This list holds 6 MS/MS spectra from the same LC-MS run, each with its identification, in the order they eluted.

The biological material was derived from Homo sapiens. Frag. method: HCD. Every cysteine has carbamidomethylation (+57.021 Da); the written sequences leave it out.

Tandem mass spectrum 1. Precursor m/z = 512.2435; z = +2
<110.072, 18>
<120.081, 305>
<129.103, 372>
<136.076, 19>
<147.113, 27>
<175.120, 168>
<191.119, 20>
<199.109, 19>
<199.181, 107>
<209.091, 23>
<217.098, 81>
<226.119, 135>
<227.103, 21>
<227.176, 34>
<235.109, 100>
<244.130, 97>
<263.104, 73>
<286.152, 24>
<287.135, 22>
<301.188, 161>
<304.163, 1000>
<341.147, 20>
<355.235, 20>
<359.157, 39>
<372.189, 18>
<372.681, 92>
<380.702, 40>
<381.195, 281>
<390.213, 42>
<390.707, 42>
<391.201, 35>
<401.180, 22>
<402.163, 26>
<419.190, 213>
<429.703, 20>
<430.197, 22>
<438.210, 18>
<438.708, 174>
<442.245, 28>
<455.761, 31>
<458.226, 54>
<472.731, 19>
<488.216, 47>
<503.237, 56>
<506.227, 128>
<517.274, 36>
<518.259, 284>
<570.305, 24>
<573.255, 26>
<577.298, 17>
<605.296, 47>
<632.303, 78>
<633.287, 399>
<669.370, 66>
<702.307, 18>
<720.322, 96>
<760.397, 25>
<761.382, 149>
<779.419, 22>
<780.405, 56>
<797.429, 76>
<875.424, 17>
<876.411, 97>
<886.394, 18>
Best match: FDKDVN(deam)ER
ID confidence: 0.99
Chemical formula: C43H66N12O17; Calculated monoisotopic mass: 1022.4669 Da; Precursor mass error: +5.4 ppm
Labelled peaks:
<110.072, 18> = unknown
<120.081, 305> = immonium F
<129.103, 372> = unknown
<136.076, 19> = unknown
<147.113, 27> = unknown
<175.120, 168> = y1
<191.119, 20> = unknown
<199.109, 19> = unknown
<199.181, 107> = unknown
<209.091, 23> = unknown
<217.098, 81> = unknown
<226.119, 135> = unknown
<227.103, 21> = unknown
<227.176, 34> = unknown
<235.109, 100> = a2
<244.130, 97> = internal DK
<263.104, 73> = b2
<286.152, 24> = y2-H2O
<287.135, 22> = y2-NH3
<301.188, 161> = unknown
<304.163, 1000> = y2
<341.147, 20> = unknown
<355.235, 20> = unknown
<359.157, 39> = internal DKD
<372.189, 18> = y6-H2O 2+
<372.681, 92> = y6-NH3 2+
<380.702, 40> = unknown
<381.195, 281> = y6 2+
<390.213, 42> = unknown
<390.707, 42> = unknown
<391.201, 35> = b3
<401.180, 22> = y3-H2O
<402.163, 26> = y3-NH3
<419.190, 213> = y3
<429.703, 20> = y7-H2O 2+
<430.197, 22> = y7-NH3 2+
<438.210, 18> = unknown
<438.708, 174> = y7 2+
<442.245, 28> = unknown
<455.761, 31> = unknown
<458.226, 54> = internal DKDV
<472.731, 19> = unknown
<488.216, 47> = b4-H2O
<503.237, 56> = p-H2O 2+
<506.227, 128> = b4
<517.274, 36> = unknown
<518.259, 284> = y4
<570.305, 24> = unknown
<573.255, 26> = unknown
<577.298, 17> = a5
<605.296, 47> = b5
<632.303, 78> = unknown
<633.287, 399> = y5
<669.370, 66> = unknown
<702.307, 18> = b6-H2O
<720.322, 96> = b6
<760.397, 25> = unknown
<761.382, 149> = y6
<779.419, 22> = unknown
<780.405, 56> = unknown
<797.429, 76> = unknown
<875.424, 17> = unknown
<876.411, 97> = y7
<886.394, 18> = unknown

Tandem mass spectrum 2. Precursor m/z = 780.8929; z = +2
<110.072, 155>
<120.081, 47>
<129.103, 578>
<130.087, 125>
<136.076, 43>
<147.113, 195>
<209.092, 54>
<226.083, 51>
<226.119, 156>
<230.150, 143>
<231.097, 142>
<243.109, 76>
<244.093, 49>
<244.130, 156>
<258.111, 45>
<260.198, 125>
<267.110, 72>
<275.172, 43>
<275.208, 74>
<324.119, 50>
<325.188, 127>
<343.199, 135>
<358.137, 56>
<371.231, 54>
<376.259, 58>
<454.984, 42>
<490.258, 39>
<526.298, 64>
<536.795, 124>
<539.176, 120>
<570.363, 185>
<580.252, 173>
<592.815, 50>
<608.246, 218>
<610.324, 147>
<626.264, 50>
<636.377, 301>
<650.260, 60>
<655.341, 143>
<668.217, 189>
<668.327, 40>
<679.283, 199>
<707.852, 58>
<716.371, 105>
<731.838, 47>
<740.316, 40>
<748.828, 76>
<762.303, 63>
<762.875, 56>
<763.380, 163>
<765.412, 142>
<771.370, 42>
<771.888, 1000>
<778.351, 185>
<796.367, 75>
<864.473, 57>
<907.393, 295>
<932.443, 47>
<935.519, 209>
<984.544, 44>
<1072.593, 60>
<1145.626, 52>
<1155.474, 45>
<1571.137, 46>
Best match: EPDFHAVEPYTKK
ID confidence: 0.99
Chemical formula: C72H105N17O22; Calculated monoisotopic mass: 1559.7620 Da; Precursor mass error: +5.9 ppm
Labelled peaks:
<110.072, 155> = immonium H
<120.081, 47> = immonium F
<129.103, 578> = y1-H2O
<130.087, 125> = y1-NH3
<136.076, 43> = immonium Y
<147.113, 195> = y1
<209.092, 54> = b2-H2O
<226.083, 51> = unknown
<226.119, 156> = unknown
<230.150, 143> = internal TK
<231.097, 142> = unknown
<243.109, 76> = unknown
<244.093, 49> = unknown
<244.130, 156> = unknown
<258.111, 45> = unknown
<260.198, 125> = unknown
<267.110, 72> = unknown
<275.172, 43> = unknown
<275.208, 74> = y2
<324.119, 50> = b3-H2O
<325.188, 127> = unknown
<343.199, 135> = unknown
<358.137, 56> = unknown
<371.231, 54> = unknown
<376.259, 58> = y3
<454.984, 42> = unknown
<490.258, 39> = unknown
<526.298, 64> = unknown
<536.795, 124> = y9 2+
<539.176, 120> = unknown
<570.363, 185> = unknown
<580.252, 173> = unknown
<592.815, 50> = unknown
<608.246, 218> = b5-H2O
<610.324, 147> = y10 2+
<626.264, 50> = b5
<636.377, 301> = y5
<650.260, 60> = unknown
<655.341, 143> = unknown
<668.217, 189> = unknown
<668.327, 40> = unknown
<679.283, 199> = b6-H2O
<707.852, 58> = y12-NH3 2+
<716.371, 105> = y12 2+
<731.838, 47> = unknown
<740.316, 40> = unknown
<748.828, 76> = unknown
<762.303, 63> = unknown
<762.875, 56> = unknown
<763.380, 163> = unknown
<765.412, 142> = y6
<771.370, 42> = unknown
<771.888, 1000> = p-H2O 2+
<778.351, 185> = b7-H2O
<796.367, 75> = b7
<864.473, 57> = y7
<907.393, 295> = b8-H2O
<932.443, 47> = unknown
<935.519, 209> = y8
<984.544, 44> = unknown
<1072.593, 60> = y9
<1145.626, 52> = unknown
<1155.474, 45> = unknown
<1571.137, 46> = unknown

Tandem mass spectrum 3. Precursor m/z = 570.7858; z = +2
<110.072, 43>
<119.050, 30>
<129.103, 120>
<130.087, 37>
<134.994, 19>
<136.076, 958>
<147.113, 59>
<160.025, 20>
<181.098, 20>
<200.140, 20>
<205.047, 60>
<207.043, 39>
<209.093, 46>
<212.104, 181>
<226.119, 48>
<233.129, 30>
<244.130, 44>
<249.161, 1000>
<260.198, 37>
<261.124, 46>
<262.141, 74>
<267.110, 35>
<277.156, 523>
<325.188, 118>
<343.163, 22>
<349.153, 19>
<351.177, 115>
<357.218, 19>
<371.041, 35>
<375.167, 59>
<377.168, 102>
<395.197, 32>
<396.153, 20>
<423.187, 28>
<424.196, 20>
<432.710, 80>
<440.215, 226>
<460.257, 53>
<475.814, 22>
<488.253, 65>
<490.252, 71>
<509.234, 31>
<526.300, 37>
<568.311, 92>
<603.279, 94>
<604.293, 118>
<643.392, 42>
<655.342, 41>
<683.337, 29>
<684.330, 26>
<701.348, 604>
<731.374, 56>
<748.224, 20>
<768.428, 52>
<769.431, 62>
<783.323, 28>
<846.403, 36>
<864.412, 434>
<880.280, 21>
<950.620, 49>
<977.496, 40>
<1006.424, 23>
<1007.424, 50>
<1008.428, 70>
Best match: YLYPNIDKD
ID confidence: 0.99
Chemical formula: C53H77N11O17; Calculated monoisotopic mass: 1139.5499 Da; Precursor mass error: +6.3 ppm
Labelled peaks:
<110.072, 43> = unknown
<119.050, 30> = unknown
<129.103, 120> = unknown
<130.087, 37> = unknown
<134.994, 19> = unknown
<136.076, 958> = immonium Y
<147.113, 59> = unknown
<160.025, 20> = unknown
<181.098, 20> = unknown
<200.140, 20> = unknown
<205.047, 60> = unknown
<207.043, 39> = unknown
<209.093, 46> = unknown
<212.104, 181> = internal PN
<226.119, 48> = unknown
<233.129, 30> = internal YP-CO
<244.130, 44> = y2-H2O
<249.161, 1000> = a2
<260.198, 37> = unknown
<261.124, 46> = internal YP
<262.141, 74> = y2
<267.110, 35> = unknown
<277.156, 523> = b2
<325.188, 118> = internal PNI
<343.163, 22> = internal NID
<349.153, 19> = unknown
<351.177, 115> = y6 2+
<357.218, 19> = unknown
<371.041, 35> = unknown
<375.167, 59> = internal YPN
<377.168, 102> = y3
<395.197, 32> = unknown
<396.153, 20> = unknown
<423.187, 28> = unknown
<424.196, 20> = y7-NH3 2+
<432.710, 80> = y7 2+
<440.215, 226> = b3
<460.257, 53> = unknown
<475.814, 22> = unknown
<488.253, 65> = internal LYPN
<490.252, 71> = y4
<509.234, 31> = unknown
<526.300, 37> = unknown
<568.311, 92> = internal PNIDK
<603.279, 94> = unknown
<604.293, 118> = y5
<643.392, 42> = unknown
<655.342, 41> = unknown
<683.337, 29> = y6-H2O
<684.330, 26> = unknown
<701.348, 604> = y6
<731.374, 56> = unknown
<748.224, 20> = unknown
<768.428, 52> = unknown
<769.431, 62> = unknown
<783.323, 28> = unknown
<846.403, 36> = y7-H2O
<864.412, 434> = y7
<880.280, 21> = unknown
<950.620, 49> = unknown
<977.496, 40> = y8
<1006.424, 23> = unknown
<1007.424, 50> = unknown
<1008.428, 70> = unknown

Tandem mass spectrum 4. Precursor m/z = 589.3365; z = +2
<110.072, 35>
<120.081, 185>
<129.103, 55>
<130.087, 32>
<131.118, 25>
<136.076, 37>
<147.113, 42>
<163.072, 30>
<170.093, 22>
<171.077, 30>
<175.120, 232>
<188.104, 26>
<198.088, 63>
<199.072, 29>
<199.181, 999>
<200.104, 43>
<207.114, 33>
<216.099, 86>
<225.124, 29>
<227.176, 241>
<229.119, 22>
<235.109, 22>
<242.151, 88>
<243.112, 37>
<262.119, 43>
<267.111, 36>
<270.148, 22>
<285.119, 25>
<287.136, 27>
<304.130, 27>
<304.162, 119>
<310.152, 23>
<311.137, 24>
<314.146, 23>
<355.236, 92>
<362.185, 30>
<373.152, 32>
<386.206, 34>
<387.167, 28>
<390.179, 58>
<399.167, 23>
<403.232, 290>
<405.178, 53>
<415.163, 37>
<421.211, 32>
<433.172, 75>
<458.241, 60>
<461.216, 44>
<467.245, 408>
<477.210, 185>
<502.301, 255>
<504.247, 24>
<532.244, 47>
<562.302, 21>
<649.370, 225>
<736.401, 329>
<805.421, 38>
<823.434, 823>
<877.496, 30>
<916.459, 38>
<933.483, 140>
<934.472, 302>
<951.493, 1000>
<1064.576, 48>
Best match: LIQSSFVVER
ID confidence: 0.99
Chemical formula: C53H88N14O16; Calculated monoisotopic mass: 1176.6503 Da; Precursor mass error: +6.9 ppm
Labelled peaks:
<110.072, 35> = unknown
<120.081, 185> = immonium F
<129.103, 55> = unknown
<130.087, 32> = unknown
<131.118, 25> = unknown
<136.076, 37> = unknown
<147.113, 42> = unknown
<163.072, 30> = unknown
<170.093, 22> = unknown
<171.077, 30> = unknown
<175.120, 232> = y1
<188.104, 26> = internal QS-CO
<198.088, 63> = internal QS-H2O
<199.072, 29> = unknown
<199.181, 999> = a2
<200.104, 43> = unknown
<207.114, 33> = internal SF-CO
<216.099, 86> = internal QS
<225.124, 29> = unknown
<227.176, 241> = b2
<229.119, 22> = internal VE
<235.109, 22> = internal SF
<242.151, 88> = internal IQ
<243.112, 37> = unknown
<262.119, 43> = unknown
<267.111, 36> = unknown
<270.148, 22> = unknown
<285.119, 25> = unknown
<287.136, 27> = y2-NH3
<304.130, 27> = unknown
<304.162, 119> = y2
<310.152, 23> = unknown
<311.137, 24> = unknown
<314.146, 23> = unknown
<355.236, 92> = b3
<362.185, 30> = unknown
<373.152, 32> = unknown
<386.206, 34> = y3-NH3
<387.167, 28> = unknown
<390.179, 58> = unknown
<399.167, 23> = unknown
<403.232, 290> = y3
<405.178, 53> = unknown
<415.163, 37> = unknown
<421.211, 32> = internal SSFV
<433.172, 75> = unknown
<458.241, 60> = unknown
<461.216, 44> = unknown
<467.245, 408> = y8-H2O 2+
<477.210, 185> = unknown
<502.301, 255> = y4
<504.247, 24> = unknown
<532.244, 47> = unknown
<562.302, 21> = unknown
<649.370, 225> = y5
<736.401, 329> = y6
<805.421, 38> = y7-H2O
<823.434, 823> = y7
<877.496, 30> = unknown
<916.459, 38> = unknown
<933.483, 140> = y8-H2O
<934.472, 302> = y8-NH3
<951.493, 1000> = y8
<1064.576, 48> = y9

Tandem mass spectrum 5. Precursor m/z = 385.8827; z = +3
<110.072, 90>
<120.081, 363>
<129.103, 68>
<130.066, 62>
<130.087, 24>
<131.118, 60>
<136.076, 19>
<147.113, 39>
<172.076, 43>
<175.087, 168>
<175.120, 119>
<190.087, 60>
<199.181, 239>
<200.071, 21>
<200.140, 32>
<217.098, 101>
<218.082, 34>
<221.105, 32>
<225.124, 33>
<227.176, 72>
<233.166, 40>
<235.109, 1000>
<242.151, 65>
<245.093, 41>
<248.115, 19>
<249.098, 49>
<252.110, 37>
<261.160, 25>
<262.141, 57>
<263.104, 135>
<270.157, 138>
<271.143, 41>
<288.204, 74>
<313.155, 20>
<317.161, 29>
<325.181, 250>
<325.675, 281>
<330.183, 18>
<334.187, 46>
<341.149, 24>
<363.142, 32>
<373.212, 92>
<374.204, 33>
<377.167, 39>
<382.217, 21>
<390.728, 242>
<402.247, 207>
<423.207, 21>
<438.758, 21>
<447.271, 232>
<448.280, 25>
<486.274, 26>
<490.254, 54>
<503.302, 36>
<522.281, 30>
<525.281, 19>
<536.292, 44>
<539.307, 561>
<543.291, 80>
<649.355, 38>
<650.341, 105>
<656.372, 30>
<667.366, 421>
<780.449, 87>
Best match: N(deam)FLLQHNIR
ID confidence: 0.99
Chemical formula: C52H82N16O14; Calculated monoisotopic mass: 1154.6196 Da; Precursor mass error: +5.7 ppm
Labelled peaks:
<110.072, 90> = immonium H
<120.081, 363> = immonium F
<129.103, 68> = unknown
<130.066, 62> = unknown
<130.087, 24> = unknown
<131.118, 60> = unknown
<136.076, 19> = unknown
<147.113, 39> = unknown
<172.076, 43> = unknown
<175.087, 168> = unknown
<175.120, 119> = y1
<190.087, 60> = unknown
<199.181, 239> = internal LL-CO
<200.071, 21> = unknown
<200.140, 32> = unknown
<217.098, 101> = unknown
<218.082, 34> = unknown
<221.105, 32> = unknown
<225.124, 33> = unknown
<227.176, 72> = internal LL
<233.166, 40> = internal FL-CO
<235.109, 1000> = a2
<242.151, 65> = internal LQ
<245.093, 41> = b2-H2O
<248.115, 19> = unknown
<249.098, 49> = unknown
<252.110, 37> = internal HN
<261.160, 25> = internal FL
<262.141, 57> = unknown
<263.104, 135> = b2
<270.157, 138> = y4 2+
<271.143, 41> = unknown
<288.204, 74> = y2
<313.155, 20> = unknown
<317.161, 29> = unknown
<325.181, 250> = unknown
<325.675, 281> = y5-NH3 2+
<330.183, 18> = unknown
<334.187, 46> = y5 2+
<341.149, 24> = unknown
<363.142, 32> = unknown
<373.212, 92> = unknown
<374.204, 33> = unknown
<377.167, 39> = unknown
<382.217, 21> = y6-NH3 2+
<390.728, 242> = y6 2+
<402.247, 207> = y3
<423.207, 21> = unknown
<438.758, 21> = y7-NH3 2+
<447.271, 232> = y7 2+
<448.280, 25> = unknown
<486.274, 26> = unknown
<490.254, 54> = unknown
<503.302, 36> = unknown
<522.281, 30> = y4-NH3
<525.281, 19> = unknown
<536.292, 44> = unknown
<539.307, 561> = y4
<543.291, 80> = unknown
<649.355, 38> = unknown
<650.341, 105> = y5-NH3
<656.372, 30> = unknown
<667.366, 421> = y5
<780.449, 87> = y6

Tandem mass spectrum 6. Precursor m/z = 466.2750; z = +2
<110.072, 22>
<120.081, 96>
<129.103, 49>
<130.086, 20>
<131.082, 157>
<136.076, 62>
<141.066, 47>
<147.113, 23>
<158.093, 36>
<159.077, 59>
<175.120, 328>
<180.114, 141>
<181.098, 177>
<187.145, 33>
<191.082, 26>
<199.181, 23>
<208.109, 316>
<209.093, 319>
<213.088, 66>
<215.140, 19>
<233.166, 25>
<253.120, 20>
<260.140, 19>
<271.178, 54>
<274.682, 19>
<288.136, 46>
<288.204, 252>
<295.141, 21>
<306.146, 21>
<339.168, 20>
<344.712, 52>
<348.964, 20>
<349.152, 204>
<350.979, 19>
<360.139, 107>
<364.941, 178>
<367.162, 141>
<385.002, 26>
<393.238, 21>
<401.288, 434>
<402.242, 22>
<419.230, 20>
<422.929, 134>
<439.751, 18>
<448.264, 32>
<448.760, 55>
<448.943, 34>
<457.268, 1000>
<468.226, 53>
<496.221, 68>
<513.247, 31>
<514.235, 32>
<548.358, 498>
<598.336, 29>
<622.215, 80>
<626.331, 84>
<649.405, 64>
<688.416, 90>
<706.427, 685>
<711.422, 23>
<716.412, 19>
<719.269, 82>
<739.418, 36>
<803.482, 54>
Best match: QPGTFLLR
ID confidence: 0.99
Chemical formula: C43H70N12O11; Calculated monoisotopic mass: 930.5287 Da; Precursor mass error: +7.2 ppm
Labelled peaks:
<110.072, 22> = unknown
<120.081, 96> = immonium F
<129.103, 49> = unknown
<130.086, 20> = unknown
<131.082, 157> = internal GT-CO
<136.076, 62> = unknown
<141.066, 47> = internal GT-H2O
<147.113, 23> = unknown
<158.093, 36> = y1-NH3
<159.077, 59> = internal GT
<175.120, 328> = y1
<180.114, 141> = unknown
<181.098, 177> = unknown
<187.145, 33> = unknown
<191.082, 26> = unknown
<199.181, 23> = unknown
<208.109, 316> = b2-H2O
<209.093, 319> = b2-NH3
<213.088, 66> = unknown
<215.140, 19> = unknown
<233.166, 25> = unknown
<253.120, 20> = unknown
<260.140, 19> = unknown
<271.178, 54> = y2-NH3
<274.682, 19> = y4 2+
<288.136, 46> = internal GTF-H2O
<288.204, 252> = y2
<295.141, 21> = unknown
<306.146, 21> = internal GTF
<339.168, 20> = unknown
<344.712, 52> = y6-H2O 2+
<348.964, 20> = unknown
<349.152, 204> = unknown
<350.979, 19> = unknown
<360.139, 107> = unknown
<364.941, 178> = unknown
<367.162, 141> = b4-NH3
<385.002, 26> = unknown
<393.238, 21> = y7-H2O 2+
<401.288, 434> = y3
<402.242, 22> = y7 2+
<419.230, 20> = internal GTFL
<422.929, 134> = unknown
<439.751, 18> = unknown
<448.264, 32> = unknown
<448.760, 55> = unknown
<448.943, 34> = unknown
<457.268, 1000> = p-H2O 2+
<468.226, 53> = unknown
<496.221, 68> = unknown
<513.247, 31> = b5-H2O
<514.235, 32> = b5-NH3
<548.358, 498> = y4
<598.336, 29> = unknown
<622.215, 80> = unknown
<626.331, 84> = b6-H2O
<649.405, 64> = y5
<688.416, 90> = y6-H2O
<706.427, 685> = y6
<711.422, 23> = unknown
<716.412, 19> = unknown
<719.269, 82> = unknown
<739.418, 36> = b7-H2O
<803.482, 54> = y7